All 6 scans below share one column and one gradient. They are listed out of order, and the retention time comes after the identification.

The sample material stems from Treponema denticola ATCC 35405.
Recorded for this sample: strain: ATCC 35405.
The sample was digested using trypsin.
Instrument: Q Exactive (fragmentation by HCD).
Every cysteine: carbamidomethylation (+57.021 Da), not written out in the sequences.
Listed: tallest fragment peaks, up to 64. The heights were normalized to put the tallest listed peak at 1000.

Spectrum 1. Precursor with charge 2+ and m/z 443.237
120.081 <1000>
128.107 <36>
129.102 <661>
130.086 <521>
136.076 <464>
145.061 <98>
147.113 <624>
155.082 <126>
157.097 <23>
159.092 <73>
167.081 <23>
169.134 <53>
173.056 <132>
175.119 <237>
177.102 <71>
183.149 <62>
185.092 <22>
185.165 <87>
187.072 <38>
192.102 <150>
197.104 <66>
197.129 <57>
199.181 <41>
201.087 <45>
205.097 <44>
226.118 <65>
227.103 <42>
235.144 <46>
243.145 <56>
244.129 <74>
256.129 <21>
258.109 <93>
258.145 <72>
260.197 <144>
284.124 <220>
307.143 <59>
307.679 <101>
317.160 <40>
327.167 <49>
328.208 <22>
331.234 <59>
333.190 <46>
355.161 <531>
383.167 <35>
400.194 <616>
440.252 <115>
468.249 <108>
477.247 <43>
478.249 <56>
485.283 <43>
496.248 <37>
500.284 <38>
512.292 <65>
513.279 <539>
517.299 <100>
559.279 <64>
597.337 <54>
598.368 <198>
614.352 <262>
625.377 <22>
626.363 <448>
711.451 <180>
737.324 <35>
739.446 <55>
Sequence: DGVPGEAIK (prob. 0.99)
Fragment assignments:
120.081 <1000> (?)
128.107 <36> (?)
129.102 <661> (y1-H2O)
130.086 <521> (y1-NH3)
136.076 <464> (?)
145.061 <98> (a2)
147.113 <624> (y1)
155.082 <126> (?)
157.097 <23> (?)
159.092 <73> (?)
167.081 <23> (?)
169.134 <53> (?)
173.056 <132> (b2)
175.119 <237> (?)
177.102 <71> (?)
183.149 <62> (?)
185.092 <22> (?)
185.165 <87> (?)
187.072 <38> (?)
192.102 <150> (?)
197.104 <66> (?)
197.129 <57> (?)
199.181 <41> (?)
201.087 <45> (?)
205.097 <44> (?)
226.118 <65> (?)
227.103 <42> (?)
235.144 <46> (?)
243.145 <56> (?)
244.129 <74> (a3)
256.129 <21> (?)
258.109 <93> (int. GEA)
258.145 <72> (?)
260.197 <144> (y2)
284.124 <220> (int. PGE)
307.143 <59> (?)
307.679 <101> (y6^2)
317.160 <40> (?)
327.167 <49> (?)
328.208 <22> (?)
331.234 <59> (y3)
333.190 <46> (?)
355.161 <531> (int. PGEA)
383.167 <35> (?)
400.194 <616> (?)
440.252 <115> (?)
468.249 <108> (int. PGEAI)
477.247 <43> (?)
478.249 <56> (?)
485.283 <43> (?)
496.248 <37> (?)
500.284 <38> (?)
512.292 <65> (?)
513.279 <539> (?)
517.299 <100> (y5)
559.279 <64> (?)
597.337 <54> (?)
598.368 <198> (?)
614.352 <262> (y6)
625.377 <22> (?)
626.363 <448> (?)
711.451 <180> (?)
737.324 <35> (?)
739.446 <55> (?)
RT: 37.5 min

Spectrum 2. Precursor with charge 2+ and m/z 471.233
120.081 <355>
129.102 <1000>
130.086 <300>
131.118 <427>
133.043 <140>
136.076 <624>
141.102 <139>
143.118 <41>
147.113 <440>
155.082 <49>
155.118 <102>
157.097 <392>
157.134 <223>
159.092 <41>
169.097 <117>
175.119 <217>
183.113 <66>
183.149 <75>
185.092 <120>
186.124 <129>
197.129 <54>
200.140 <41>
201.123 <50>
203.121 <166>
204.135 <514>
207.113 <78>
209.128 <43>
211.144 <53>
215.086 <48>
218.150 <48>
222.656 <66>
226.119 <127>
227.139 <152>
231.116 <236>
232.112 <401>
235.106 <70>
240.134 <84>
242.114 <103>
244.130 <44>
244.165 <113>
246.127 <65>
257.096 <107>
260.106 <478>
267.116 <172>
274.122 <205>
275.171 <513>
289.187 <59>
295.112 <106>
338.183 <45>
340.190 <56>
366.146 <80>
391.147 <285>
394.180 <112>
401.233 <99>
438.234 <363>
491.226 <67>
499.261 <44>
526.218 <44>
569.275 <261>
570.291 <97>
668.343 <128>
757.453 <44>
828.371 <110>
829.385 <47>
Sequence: ICVMYAGK (prob. 0.99)
Fragment assignments:
120.081 <355> (?)
129.102 <1000> (y1-H2O)
130.086 <300> (y1-NH3)
131.118 <427> (?)
133.043 <140> (immonium C(cam))
136.076 <624> (immonium Y)
141.102 <139> (?)
143.118 <41> (?)
147.113 <440> (y1)
155.082 <49> (?)
155.118 <102> (?)
157.097 <392> (?)
157.134 <223> (?)
159.092 <41> (?)
169.097 <117> (?)
175.119 <217> (?)
183.113 <66> (?)
183.149 <75> (?)
185.092 <120> (?)
186.124 <129> (y2-H2O)
197.129 <54> (?)
200.140 <41> (?)
201.123 <50> (?)
203.121 <166> (?)
204.135 <514> (y2)
207.113 <78> (?)
209.128 <43> (?)
211.144 <53> (?)
215.086 <48> (?)
218.150 <48> (?)
222.656 <66> (?)
226.119 <127> (?)
227.139 <152> (?)
231.116 <236> (?)
232.112 <401> (?)
235.106 <70> (?)
240.134 <84> (?)
242.114 <103> (?)
244.130 <44> (?)
244.165 <113> (?)
246.127 <65> (a2)
257.096 <107> (?)
260.106 <478> (?)
267.116 <172> (?)
274.122 <205> (b2)
275.171 <513> (y3)
289.187 <59> (?)
295.112 <106> (?)
338.183 <45> (?)
340.190 <56> (?)
366.146 <80> (int. MYA)
391.147 <285> (int. CVM)
394.180 <112> (int. VMY)
401.233 <99> (?)
438.234 <363> (y4)
491.226 <67> (?)
499.261 <44> (?)
526.218 <44> (?)
569.275 <261> (y5)
570.291 <97> (?)
668.343 <128> (y6)
757.453 <44> (?)
828.371 <110> (y7)
829.385 <47> (?)
RT: 42.8 min

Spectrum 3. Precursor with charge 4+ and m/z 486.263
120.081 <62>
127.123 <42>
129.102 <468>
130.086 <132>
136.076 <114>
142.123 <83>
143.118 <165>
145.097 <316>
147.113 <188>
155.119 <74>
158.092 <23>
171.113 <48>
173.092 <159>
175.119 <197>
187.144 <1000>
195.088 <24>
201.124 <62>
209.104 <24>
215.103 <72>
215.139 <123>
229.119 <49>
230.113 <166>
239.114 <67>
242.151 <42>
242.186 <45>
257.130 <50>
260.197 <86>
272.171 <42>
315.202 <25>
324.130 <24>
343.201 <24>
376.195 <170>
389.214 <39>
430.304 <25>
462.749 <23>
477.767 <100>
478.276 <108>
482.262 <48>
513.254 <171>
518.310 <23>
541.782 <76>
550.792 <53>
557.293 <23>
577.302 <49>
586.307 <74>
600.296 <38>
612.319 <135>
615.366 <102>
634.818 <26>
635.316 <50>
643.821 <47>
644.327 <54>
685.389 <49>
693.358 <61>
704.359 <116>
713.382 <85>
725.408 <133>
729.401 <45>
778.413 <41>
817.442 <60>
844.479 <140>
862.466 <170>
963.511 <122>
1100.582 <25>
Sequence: TITAGLVDAHTHLVHGGSR (prob. 0.99)
Fragment assignments:
120.081 <62> (?)
127.123 <42> (?)
129.102 <468> (?)
130.086 <132> (?)
136.076 <114> (?)
142.123 <83> (?)
143.118 <165> (int. GL-CO)
145.097 <316> (int. TA-CO)
147.113 <188> (?)
155.119 <74> (?)
158.092 <23> (y1-NH3)
171.113 <48> (int. GL)
173.092 <159> (int. TA)
175.119 <197> (y1)
187.144 <1000> (a2)
195.088 <24> (int. HG)
201.124 <62> (?)
209.104 <24> (int. AH)
215.103 <72> (int. VD)
215.139 <123> (b2)
229.119 <49> (?)
230.113 <166> (int. TAG)
239.114 <67> (int. HT)
242.151 <42> (int. AGL)
242.186 <45> (?)
257.130 <50> (y5^2)
260.197 <86> (?)
272.171 <42> (?)
315.202 <25> (?)
324.130 <24> (int. DAH)
343.201 <24> (int. ITAG)
376.195 <170> (y4)
389.214 <39> (?)
430.304 <25> (?)
462.749 <23> (?)
477.767 <100> (?)
478.276 <108> (?)
482.262 <48> (y9^2)
513.254 <171> (y5)
518.310 <23> (?)
541.782 <76> (y10-H2O^2)
550.792 <53> (y10^2)
557.293 <23> (?)
577.302 <49> (y11-H2O^2)
586.307 <74> (y11^2)
600.296 <38> (?)
612.319 <135> (y6)
615.366 <102> (?)
634.818 <26> (y12-H2O^2)
635.316 <50> (y12-NH3^2)
643.821 <47> (y12^2)
644.327 <54> (y12^2 13C)
685.389 <49> (?)
693.358 <61> (y13^2)
704.359 <116> (?)
713.382 <85> (?)
725.408 <133> (y7)
729.401 <45> (?)
778.413 <41> (y15^2)
817.442 <60> (?)
844.479 <140> (?)
862.466 <170> (y8)
963.511 <122> (y9)
1100.582 <25> (y10)
Likely interfering peptide: KGDLEGILK, 2+, precursor 486.79. Ions: 147.113 (y1), 260.197 (y2), 430.304 (y4), 600.296 (b6), 713.382 (b7), 844.479 (y8)
RT: 45.9 min

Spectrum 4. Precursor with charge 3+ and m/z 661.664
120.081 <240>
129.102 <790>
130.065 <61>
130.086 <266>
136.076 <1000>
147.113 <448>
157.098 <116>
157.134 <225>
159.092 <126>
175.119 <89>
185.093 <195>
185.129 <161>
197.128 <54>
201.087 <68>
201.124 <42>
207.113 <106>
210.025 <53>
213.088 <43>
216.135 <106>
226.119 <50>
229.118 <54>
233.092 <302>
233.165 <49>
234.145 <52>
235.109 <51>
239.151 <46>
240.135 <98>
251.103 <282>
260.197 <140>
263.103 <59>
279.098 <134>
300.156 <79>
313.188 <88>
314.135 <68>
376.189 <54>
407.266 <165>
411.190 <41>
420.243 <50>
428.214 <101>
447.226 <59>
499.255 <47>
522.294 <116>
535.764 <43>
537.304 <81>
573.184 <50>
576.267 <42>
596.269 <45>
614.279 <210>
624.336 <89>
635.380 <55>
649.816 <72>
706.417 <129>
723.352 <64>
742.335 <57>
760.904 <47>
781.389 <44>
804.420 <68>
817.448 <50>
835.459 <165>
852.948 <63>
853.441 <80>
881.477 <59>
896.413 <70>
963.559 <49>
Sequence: YDPSKDADQKEAIDFIK (prob. 0.99)
Fragment assignments:
120.081 <240> (immonium F)
129.102 <790> (y1-H2O)
130.065 <61> (?)
130.086 <266> (y1-NH3)
136.076 <1000> (immonium Y)
147.113 <448> (y1)
157.098 <116> (int. PS-CO)
157.134 <225> (int. AI-CO)
159.092 <126> (?)
175.119 <89> (?)
185.093 <195> (int. PS)
185.129 <161> (int. AI)
197.128 <54> (?)
201.087 <68> (int. EA)
201.124 <42> (int. ID-CO)
207.113 <106> (?)
210.025 <53> (?)
213.088 <43> (int. DP)
216.135 <106> (int. SK)
226.119 <50> (?)
229.118 <54> (int. ID)
233.092 <302> (?)
233.165 <49> (?)
234.145 <52> (?)
235.109 <51> (int. DF-CO)
239.151 <46> (?)
240.135 <98> (?)
251.103 <282> (a2)
260.197 <140> (y2)
263.103 <59> (int. DF)
279.098 <134> (b2)
300.156 <79> (int. AID)
313.188 <88> (int. PSK)
314.135 <68> (?)
376.189 <54> (int. IDF)
407.266 <165> (y3)
411.190 <41> (?)
420.243 <50> (?)
428.214 <101> (int. DPSK)
447.226 <59> (int. AIDF)
499.255 <47> (int. PSKDA)
522.294 <116> (y4)
535.764 <43> (?)
537.304 <81> (y9-H2O^2)
573.184 <50> (?)
576.267 <42> (?)
596.269 <45> (?)
614.279 <210> (int. PSKDAD)
624.336 <89> (?)
635.380 <55> (y5)
649.816 <72> (?)
706.417 <129> (y6)
723.352 <64> (?)
742.335 <57> (?)
760.904 <47> (y13^2)
781.389 <44> (?)
804.420 <68> (y14^2)
817.448 <50> (y7-H2O)
835.459 <165> (y7)
852.948 <63> (y15^2)
853.441 <80> (?)
881.477 <59> (?)
896.413 <70> (?)
963.559 <49> (y8)
RT: 53.0 min

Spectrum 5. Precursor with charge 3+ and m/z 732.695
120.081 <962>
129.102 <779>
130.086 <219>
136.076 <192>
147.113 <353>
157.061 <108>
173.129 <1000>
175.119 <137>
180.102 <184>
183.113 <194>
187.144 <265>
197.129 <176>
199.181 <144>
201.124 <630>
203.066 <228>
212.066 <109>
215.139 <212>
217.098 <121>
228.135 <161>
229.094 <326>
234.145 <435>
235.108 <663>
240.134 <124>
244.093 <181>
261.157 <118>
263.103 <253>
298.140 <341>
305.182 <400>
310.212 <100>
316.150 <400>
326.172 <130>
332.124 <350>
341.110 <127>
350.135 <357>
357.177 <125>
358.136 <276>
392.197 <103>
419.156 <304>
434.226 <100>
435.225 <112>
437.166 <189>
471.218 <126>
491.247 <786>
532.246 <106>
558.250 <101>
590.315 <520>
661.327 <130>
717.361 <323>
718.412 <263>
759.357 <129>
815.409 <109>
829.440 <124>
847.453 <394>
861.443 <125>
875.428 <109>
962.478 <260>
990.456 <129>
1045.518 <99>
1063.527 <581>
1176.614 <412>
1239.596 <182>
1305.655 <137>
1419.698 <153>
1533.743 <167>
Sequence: ISDFSLNNELTDEKVGEASK (prob. 0.99)
Fragment assignments:
120.081 <962> (immonium F)
129.102 <779> (y1-H2O)
130.086 <219> (y1-NH3)
136.076 <192> (?)
147.113 <353> (y1)
157.061 <108> (?)
173.129 <1000> (a2)
175.119 <137> (?)
180.102 <184> (?)
183.113 <194> (b2-H2O)
187.144 <265> (int. LT-CO)
197.129 <176> (int. LT-H2O)
199.181 <144> (?)
201.124 <630> (b2)
203.066 <228> (int. SD)
212.066 <109> (?)
215.139 <212> (int. LT)
217.098 <121> (int. FS-H2O)
228.135 <161> (int. LN)
229.094 <326> (int. NN)
234.145 <435> (y2)
235.108 <663> (int. FS)
240.134 <124> (?)
244.093 <181> (int. NE)
261.157 <118> (?)
263.103 <253> (int. DF)
298.140 <341> (b3-H2O)
305.182 <400> (y3)
310.212 <100> (?)
316.150 <400> (b3)
326.172 <130> (?)
332.124 <350> (int. SDF-H2O)
341.110 <127> (?)
350.135 <357> (int. SDF)
357.177 <125> (int. NEL)
358.136 <276> (int. NNE)
392.197 <103> (?)
419.156 <304> (?)
434.226 <100> (y4)
435.225 <112> (?)
437.166 <189> (int. SDFS)
471.218 <126> (int. LNNE)
491.247 <786> (y5)
532.246 <106> (b5-H2O)
558.250 <101> (?)
590.315 <520> (y6)
661.327 <130> (?)
717.361 <323> (?)
718.412 <263> (y7)
759.357 <129> (?)
815.409 <109> (y15-NH3^2)
829.440 <124> (y8-H2O)
847.453 <394> (y8)
861.443 <125> (?)
875.428 <109> (?)
962.478 <260> (y9)
990.456 <129> (?)
1045.518 <99> (y10-H2O)
1063.527 <581> (y10)
1176.614 <412> (y11)
1239.596 <182> (?)
1305.655 <137> (y12)
1419.698 <153> (y13)
1533.743 <167> (y14)
RT: 60.6 min

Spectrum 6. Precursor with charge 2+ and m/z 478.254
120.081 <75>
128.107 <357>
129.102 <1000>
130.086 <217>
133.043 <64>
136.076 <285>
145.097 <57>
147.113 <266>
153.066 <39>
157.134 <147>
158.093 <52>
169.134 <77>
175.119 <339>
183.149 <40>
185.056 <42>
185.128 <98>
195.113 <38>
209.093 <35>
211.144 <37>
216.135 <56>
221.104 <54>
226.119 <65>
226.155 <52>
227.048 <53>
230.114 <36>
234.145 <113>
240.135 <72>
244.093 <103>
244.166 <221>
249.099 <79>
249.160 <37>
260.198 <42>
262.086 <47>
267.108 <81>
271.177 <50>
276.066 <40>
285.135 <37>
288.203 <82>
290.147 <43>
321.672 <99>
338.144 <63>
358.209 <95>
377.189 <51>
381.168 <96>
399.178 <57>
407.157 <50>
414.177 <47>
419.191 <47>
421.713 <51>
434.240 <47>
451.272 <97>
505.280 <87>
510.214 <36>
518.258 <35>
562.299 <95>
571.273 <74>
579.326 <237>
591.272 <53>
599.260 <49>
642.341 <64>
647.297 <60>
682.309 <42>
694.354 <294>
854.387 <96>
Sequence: LAEHFNPK (prob. 0.99)
Fragment assignments:
120.081 <75> (immonium F)
128.107 <357> (?)
129.102 <1000> (y1-H2O)
130.086 <217> (y1-NH3)
133.043 <64> (?)
136.076 <285> (?)
145.097 <57> (?)
147.113 <266> (y1)
153.066 <39> (?)
157.134 <147> (a2)
158.093 <52> (?)
169.134 <77> (?)
175.119 <339> (?)
183.149 <40> (?)
185.056 <42> (?)
185.128 <98> (b2)
195.113 <38> (?)
209.093 <35> (?)
211.144 <37> (?)
216.135 <56> (?)
221.104 <54> (?)
226.119 <65> (b4^2)
226.155 <52> (y2-H2O)
227.048 <53> (?)
230.114 <36> (?)
234.145 <113> (?)
240.135 <72> (?)
244.093 <103> (?)
244.166 <221> (y2)
249.099 <79> (?)
249.160 <37> (?)
260.198 <42> (?)
262.086 <47> (?)
267.108 <81> (?)
271.177 <50> (?)
276.066 <40> (?)
285.135 <37> (?)
288.203 <82> (?)
290.147 <43> (?)
321.672 <99> (y5^2)
338.144 <63> (int. AEH)
358.209 <95> (y3)
377.189 <51> (y6-H2O^2)
381.168 <96> (?)
399.178 <57> (int. HFN)
407.157 <50> (?)
414.177 <47> (int. EHF)
419.191 <47> (?)
421.713 <51> (y7^2)
434.240 <47> (?)
451.272 <97> (?)
505.280 <87> (y4)
510.214 <36> (?)
518.258 <35> (?)
562.299 <95> (?)
571.273 <74> (?)
579.326 <237> (?)
591.272 <53> (?)
599.260 <49> (?)
642.341 <64> (y5)
647.297 <60> (?)
682.309 <42> (?)
694.354 <294> (?)
854.387 <96> (?)
RT: 27.6 min